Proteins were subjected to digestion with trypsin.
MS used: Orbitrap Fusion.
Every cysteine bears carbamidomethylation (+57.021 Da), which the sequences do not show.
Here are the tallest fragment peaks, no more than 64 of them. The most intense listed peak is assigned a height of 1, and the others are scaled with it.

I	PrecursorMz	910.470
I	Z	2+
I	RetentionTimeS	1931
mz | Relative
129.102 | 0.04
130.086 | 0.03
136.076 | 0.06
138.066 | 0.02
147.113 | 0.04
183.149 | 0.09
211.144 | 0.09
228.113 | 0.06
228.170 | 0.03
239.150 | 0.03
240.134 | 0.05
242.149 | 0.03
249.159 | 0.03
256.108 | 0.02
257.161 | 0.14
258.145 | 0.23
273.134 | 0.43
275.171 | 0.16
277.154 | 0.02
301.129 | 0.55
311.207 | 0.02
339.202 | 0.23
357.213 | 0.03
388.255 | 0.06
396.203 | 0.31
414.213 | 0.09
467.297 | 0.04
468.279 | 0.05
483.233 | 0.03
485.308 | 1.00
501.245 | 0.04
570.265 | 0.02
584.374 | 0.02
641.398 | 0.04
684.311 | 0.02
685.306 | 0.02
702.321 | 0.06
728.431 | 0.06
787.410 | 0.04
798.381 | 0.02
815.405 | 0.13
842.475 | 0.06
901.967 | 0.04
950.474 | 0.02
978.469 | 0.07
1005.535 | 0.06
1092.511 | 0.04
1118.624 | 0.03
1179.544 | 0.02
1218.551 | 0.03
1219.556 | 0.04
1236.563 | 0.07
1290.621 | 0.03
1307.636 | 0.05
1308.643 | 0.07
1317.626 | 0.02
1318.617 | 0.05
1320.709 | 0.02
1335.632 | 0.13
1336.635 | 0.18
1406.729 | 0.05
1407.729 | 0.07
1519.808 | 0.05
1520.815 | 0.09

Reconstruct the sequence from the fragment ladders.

The neutral mass of the precursor (m/z 910.470, 2+) is 1818.925 Da.

For the y series, read from the C-terminus and start from water plus a proton (19.018):
y1 147.113: +128.095 = K
y2 275.171: +128.058 = Q
y3 388.255: +113.084 = L/I
y4 485.308: +97.053 = P
y5 584.374: +99.066 = V
y6 641.398: +57.024 = G
y7 728.431: +87.033 = S
y8 842.475: +114.044 = N
y9 1005.535: +163.060 = Y
y10 1118.624: +113.089 = L/I
y(n) 1406.729: +288.105 = maybe C(+57.02) + Q; order not shown
y(n) 1519.808: +113.079 = L/I
The whole peptide (MH+) lies 300.12 above the last y ion, matching maybe H + Y, or N + W; order not shown

b fragments, read from the N-terminus, starting with one proton (1.007):
b2 301.129: +300.122 = maybe H + Y, or N + W; order not shown
b3 414.213: +113.084 = L/I
b4 501.245: +87.032 = S
b6 702.321: +201.076 = maybe N + S; order not shown
b7 815.405: +113.084 = L/I
b8 978.469: +163.064 = Y
b9 1092.511: +114.042 = N
b10 1179.544: +87.033 = S
b11 1236.563: +57.019 = G
b12 1335.632: +99.069 = V

Reading, N- to C-terminus: (300.122 Da)LS(201.076 Da)LYNSGVPLQK (unresolved stretches are given as masses). L is written for L/I.

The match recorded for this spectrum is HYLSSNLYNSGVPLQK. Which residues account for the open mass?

HY weighs 300.122, for the gap of 300.122.
SN weighs 201.075, for the gap of 201.076.
Total: 1818.926 Da calculated, 1818.925 Da from the precursor.

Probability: 99%
Fragment annotation: 147.11 is y(1) +K, 275.17 is y(2) +Q, 388.26 is y(3) +L, 485.31 is y(4) +P, 584.37 is y(5) +V, 641.40 is y(6) +G, 728.43 is y(7) +S, 842.48 is y(8) +N, 1005.54 is y(9) +Y, 1118.62 is y(10) +L, 1406.73 is y(13) +SSN, 1519.81 is y(14) +L, 301.13 is b(2) +HY, 414.21 is b(3) +L, 501.25 is b(4) +S, 702.32 is b(6) +SN, 815.41 is b(7) +L, 978.47 is b(8) +Y, 1092.51 is b(9) +N, 1179.54 is b(10) +S, 1236.56 is b(11) +G, 1335.63 is b(12) +V, 129.10 is y(1)-18, 130.09 is y(1)-17, 257.16 is y(2)-18, 258.15 is y(2)-17, 467.30 is y(4)-18, 468.28 is y(4)-17, 396.20 is b(3)-18, 483.23 is b(4)-18, 570.27 is b(5)-18, 684.31 is b(6)-18, 798.38 is b(7)-17, 1218.55 is b(11)-18, 1317.63 is b(12)-18, 1318.62 is b(12)-17, 273.13 is a(2), 787.41 is a(7), 950.47 is a(8), 1307.64 is a(12), 183.15 is PL-28 internal, 211.14 is PL internal, 242.15 is LQ internal, 249.16 is YL-28 internal, 277.15 is YL internal, 339.20 is PLQ internal, 136.08 is Y immonium, 1219.56 is b(11)-18 M+1, 1308.64 is a(12) M+1, 1336.64 is b(12) M+1, 1407.73 is y(13) M+1, 1520.82 is y(14) M+1